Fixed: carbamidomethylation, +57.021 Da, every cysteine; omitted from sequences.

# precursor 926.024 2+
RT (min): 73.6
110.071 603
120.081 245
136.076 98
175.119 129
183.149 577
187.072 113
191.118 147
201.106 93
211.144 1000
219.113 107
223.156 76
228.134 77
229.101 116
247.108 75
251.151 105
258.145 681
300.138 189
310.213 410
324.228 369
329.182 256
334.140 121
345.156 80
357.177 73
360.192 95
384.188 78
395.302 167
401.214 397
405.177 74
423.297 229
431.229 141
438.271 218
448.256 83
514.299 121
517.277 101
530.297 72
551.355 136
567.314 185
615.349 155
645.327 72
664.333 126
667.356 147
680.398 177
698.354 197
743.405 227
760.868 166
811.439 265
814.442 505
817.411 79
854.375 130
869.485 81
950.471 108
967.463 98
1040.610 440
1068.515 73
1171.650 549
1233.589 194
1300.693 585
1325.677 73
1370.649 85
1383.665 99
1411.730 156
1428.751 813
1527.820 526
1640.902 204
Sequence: IPIVQEMILAQTLPER, 0.99
Formula: C83H143N21O24S | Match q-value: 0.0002
Ions assigned: 175.119 [y1], 401.214 [y3], 514.299 [y4], 615.349 [y5], 743.405 [y6], 814.442 [y7], 1040.610 [y9], 1171.650 [y10], 1300.693 [y11], 1428.751 [y12], 1527.820 [y13], 1640.902 [y14], 869.485 [y15^2], 211.144 [b2], 324.228 [b3], 423.297 [b4], 551.355 [b5], 680.398 [b6], 811.439 [b7], 384.188 [y3-NH3], 1411.730 [y12-NH3], 183.149 [a2], 395.302 [a4], 228.134 [int. VQ], 310.213 [int. PIV], 357.177 [int. VQE], 438.271 [int. PIVQ], 567.314 [int. PIVQE], 698.354 [int. PIVQEM]

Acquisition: Protein digestion was performed with trypsin. Run on Orbitrap Exploris 480, fragmented with HCD.